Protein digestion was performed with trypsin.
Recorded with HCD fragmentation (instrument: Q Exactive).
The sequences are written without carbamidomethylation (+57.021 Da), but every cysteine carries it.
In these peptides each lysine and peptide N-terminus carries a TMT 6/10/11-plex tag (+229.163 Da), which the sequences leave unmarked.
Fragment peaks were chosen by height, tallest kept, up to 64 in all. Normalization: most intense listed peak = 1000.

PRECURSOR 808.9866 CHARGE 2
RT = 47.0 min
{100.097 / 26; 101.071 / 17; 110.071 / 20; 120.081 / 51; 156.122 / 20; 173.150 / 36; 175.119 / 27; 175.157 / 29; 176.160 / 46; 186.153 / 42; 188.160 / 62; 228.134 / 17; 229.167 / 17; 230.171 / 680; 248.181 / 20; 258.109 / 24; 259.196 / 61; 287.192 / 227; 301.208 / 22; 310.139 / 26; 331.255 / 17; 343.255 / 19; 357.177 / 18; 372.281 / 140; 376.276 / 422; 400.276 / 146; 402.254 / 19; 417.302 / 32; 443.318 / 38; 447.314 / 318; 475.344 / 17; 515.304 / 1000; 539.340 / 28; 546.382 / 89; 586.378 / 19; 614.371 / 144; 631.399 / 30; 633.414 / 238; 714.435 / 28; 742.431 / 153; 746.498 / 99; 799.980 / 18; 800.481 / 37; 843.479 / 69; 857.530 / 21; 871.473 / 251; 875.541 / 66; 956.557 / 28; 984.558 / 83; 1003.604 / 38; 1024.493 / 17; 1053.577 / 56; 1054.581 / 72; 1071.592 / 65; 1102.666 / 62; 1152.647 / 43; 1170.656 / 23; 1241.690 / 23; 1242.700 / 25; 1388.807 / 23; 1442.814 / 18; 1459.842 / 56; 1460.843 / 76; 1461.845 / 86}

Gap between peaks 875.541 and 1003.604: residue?
Here the gap is 128.063, a match for glutamine (Q) with its residue mass of 128.059.

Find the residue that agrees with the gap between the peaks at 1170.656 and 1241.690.
Difference 71.034, in line with alanine (A) (residue mass 71.037).

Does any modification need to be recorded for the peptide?
Modifications to report: none.

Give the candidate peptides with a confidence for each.
GLDVQEISVAK [confident]

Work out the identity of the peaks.
y1 = 376.276, y2 = 447.314, y3 = 546.382, y4 = 633.414, y5 = 746.498, y6 = 875.541, y7 = 1003.604, y8 = 1102.666, b1 = 287.192, b2 = 400.276, b3 = 515.304, b4 = 614.371, b5 = 742.431, b6 = 871.473, b7 = 984.558, b8 = 1071.592, b9 = 1170.656, b10 = 1241.690, y6-H2O = 857.530, b8-H2O = 1053.577, b9-H2O = 1152.647, a1 = 259.196, a2 = 372.281, a4 = 586.378, a5 = 714.435, a6 = 843.479, a7 = 956.557, precursor-H2O 2+ = 799.980, int VQ = 228.134, int QE = 258.109, int VQE = 357.177, imm. Q = 101.071, intact tag = 230.171, b8-H2O iso1 = 1054.581, b10 iso1 = 1242.700

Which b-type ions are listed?
b1, b2, b3, b4, b5, b6, b7, b8, b9 and b10.

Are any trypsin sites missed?
No missed sites.

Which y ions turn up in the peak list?
y1, y2, y3, y4, y5, y6, y7 and y8.